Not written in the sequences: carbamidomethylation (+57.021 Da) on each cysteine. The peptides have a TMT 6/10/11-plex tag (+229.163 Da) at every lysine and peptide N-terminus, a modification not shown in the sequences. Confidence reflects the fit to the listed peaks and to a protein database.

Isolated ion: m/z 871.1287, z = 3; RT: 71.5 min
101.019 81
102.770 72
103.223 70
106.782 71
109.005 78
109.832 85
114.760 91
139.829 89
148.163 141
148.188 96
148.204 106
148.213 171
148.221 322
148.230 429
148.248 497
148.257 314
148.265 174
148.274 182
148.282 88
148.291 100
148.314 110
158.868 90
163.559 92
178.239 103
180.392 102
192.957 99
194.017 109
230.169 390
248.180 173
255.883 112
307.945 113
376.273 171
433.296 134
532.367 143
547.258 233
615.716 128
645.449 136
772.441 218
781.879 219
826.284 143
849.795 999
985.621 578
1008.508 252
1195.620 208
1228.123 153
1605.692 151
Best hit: DSDSM[Oxidation]ETEEKPGSVLVGK
Confidence: 90%
Mods: oxidation on M5 | Formula: C102[13C]12H190N23[15N]3O40S | Error: -0.9 ppm | Observed mass: 2610.364 Da
Annotated peaks:
  376.273 y1
  433.296 y2
  532.367 y3
  645.449 y4
  985.621 y8
  547.258 b3
  849.795 precursor-64^3
  230.169 cleaved tag

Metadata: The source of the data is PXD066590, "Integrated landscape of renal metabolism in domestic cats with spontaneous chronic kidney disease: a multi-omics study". Sampled organism(s): Felis catus. The sample: material: kidney cortex. Proteins were proteolysed with trypsin. Spectra from Orbitrap Fusion Lumos.